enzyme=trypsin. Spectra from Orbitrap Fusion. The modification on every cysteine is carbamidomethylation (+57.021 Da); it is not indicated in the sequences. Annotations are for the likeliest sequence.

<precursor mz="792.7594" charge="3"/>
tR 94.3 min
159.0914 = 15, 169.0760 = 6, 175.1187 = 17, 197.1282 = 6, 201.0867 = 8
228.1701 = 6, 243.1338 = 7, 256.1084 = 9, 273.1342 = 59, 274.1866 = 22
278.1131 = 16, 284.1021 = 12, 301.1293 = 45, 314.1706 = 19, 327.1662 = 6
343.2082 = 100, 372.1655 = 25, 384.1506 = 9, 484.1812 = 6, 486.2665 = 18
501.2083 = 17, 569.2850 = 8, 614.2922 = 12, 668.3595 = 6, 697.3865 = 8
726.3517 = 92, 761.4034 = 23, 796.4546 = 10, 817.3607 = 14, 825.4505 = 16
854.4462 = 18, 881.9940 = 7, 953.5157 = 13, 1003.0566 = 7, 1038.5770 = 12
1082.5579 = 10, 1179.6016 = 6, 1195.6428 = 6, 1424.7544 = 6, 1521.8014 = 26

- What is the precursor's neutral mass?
  Subtract 1.00728 from the m/z and multiply the result by 3: 2375.256 Da.

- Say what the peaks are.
  175.1187 (y1 +R), 343.2082 (y3 +PA), 726.3517 (y7), 854.4462 (y8 +K), 953.5157 (y9 +V), 1082.5579 (y10 +E), 1195.6428 (y11 +L), 1424.7544 (y13 +TQ), 1521.8014 (y14 +P), 761.4034 (y14 2+), 825.4505 (y15 2+ +K), 881.9940 (y16 2+ +I), 1003.0566 (y18 2+ +EL), 1038.5770 (y19 2+ +A), 301.1293 (b2 +NW), 372.1655 (b3 +A), 501.2083 (b4 +E), 614.2922 (b5 +L), 284.1021 (b2-NH3), 484.1812 (b4-NH3), 273.1342 (a2), 201.0867 (AE internal), 228.1701 (VK internal), 243.1338 (EL internal), 314.1706 (AEL internal), 327.1662 (PTQ internal), 384.1506 (PGND internal), 668.3595 (PTQLEV internal), 159.0914 (imm. W)

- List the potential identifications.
  NWAELIKPTQLEVKPGNDPAR
Reliability: 99%